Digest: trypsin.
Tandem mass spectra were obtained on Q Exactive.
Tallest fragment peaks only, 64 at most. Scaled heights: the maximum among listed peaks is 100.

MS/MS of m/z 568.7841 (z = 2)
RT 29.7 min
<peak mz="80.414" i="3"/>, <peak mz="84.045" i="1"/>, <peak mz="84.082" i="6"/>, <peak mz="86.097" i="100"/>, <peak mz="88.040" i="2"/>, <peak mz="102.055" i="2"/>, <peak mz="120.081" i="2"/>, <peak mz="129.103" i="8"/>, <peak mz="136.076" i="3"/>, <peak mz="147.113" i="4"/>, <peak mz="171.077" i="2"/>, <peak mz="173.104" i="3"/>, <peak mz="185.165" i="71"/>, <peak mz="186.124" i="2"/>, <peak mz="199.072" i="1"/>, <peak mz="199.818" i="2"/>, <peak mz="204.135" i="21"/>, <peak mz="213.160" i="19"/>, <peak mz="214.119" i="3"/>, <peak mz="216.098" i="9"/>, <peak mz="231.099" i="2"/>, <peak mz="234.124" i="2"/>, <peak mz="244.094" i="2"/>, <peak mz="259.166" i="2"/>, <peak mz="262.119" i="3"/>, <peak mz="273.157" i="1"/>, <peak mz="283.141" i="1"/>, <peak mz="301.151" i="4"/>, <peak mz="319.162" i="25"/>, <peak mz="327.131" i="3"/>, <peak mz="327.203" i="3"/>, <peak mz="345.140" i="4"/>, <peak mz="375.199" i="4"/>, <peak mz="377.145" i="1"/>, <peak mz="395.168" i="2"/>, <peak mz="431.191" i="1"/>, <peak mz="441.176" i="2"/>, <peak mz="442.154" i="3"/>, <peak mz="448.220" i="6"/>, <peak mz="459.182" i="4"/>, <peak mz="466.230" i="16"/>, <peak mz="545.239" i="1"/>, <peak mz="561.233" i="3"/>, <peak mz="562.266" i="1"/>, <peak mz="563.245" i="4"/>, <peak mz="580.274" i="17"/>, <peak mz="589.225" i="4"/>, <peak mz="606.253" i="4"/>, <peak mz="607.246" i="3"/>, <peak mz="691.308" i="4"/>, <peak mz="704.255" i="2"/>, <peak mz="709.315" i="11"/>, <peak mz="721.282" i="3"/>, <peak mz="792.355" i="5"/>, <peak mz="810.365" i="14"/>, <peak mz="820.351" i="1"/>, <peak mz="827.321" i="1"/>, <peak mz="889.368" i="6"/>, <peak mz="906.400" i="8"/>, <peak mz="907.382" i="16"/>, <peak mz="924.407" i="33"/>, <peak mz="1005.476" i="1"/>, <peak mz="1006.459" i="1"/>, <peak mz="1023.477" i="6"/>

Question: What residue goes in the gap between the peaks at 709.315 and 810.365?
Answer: Here the gap is 101.050, a match for threonine (T) with its residue mass of 101.048.

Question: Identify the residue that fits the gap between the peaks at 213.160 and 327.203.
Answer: Between the peaks lies a gap of 114.043, matching asparagine (N), for which the residue mass is 114.043.

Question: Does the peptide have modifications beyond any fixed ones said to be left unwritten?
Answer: Affirmative: deamidation on N8.

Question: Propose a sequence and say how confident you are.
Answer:
1. IVNTENFN(deam)GK | firm, 99%

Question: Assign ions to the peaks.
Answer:
imm. E-H2O 84.045
imm. K-NH3 84.082
imm. L/I 86.097
imm. E 102.055
imm. F 120.081
y1-H2O 129.103
y1 147.113
a2 185.165
y2-H2O 186.124
y2 204.135
b2 213.160
int VN 214.119
int NT 216.098
int TE 231.099
int NF-CO 234.124
int EN 244.094
int NF 262.119
y3-H2O 301.151
y3 319.162
int NTE-H2O 327.131
b3 327.203
int NTE 345.140
int NFN(deam) 377.145
y4-H2O 448.220
int NTEN 459.182
y4 466.230
y5-NH3 563.245
y5 580.274
y6-H2O 691.308
y6 709.315
y7-H2O 792.355
y7 810.365
y8-H2O 906.400
y8-NH3 907.382
y8 924.407
y9-NH3 1006.459
y9 1023.477

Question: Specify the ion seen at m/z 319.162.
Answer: At m/z 319.162 the ion is y3, which denotes the last 3 residues (NGK), charge 1+.

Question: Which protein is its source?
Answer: Outer membrane lipoprotein-sorting protein (FUT82_07070, A0AAE6ITR9, Treponema phagedenis), residues 147 to 156; number of other genes with the same peptide: 1.

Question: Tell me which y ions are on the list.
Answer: y1, y2, y3, y4, y5, y6, y7, y8 and y9.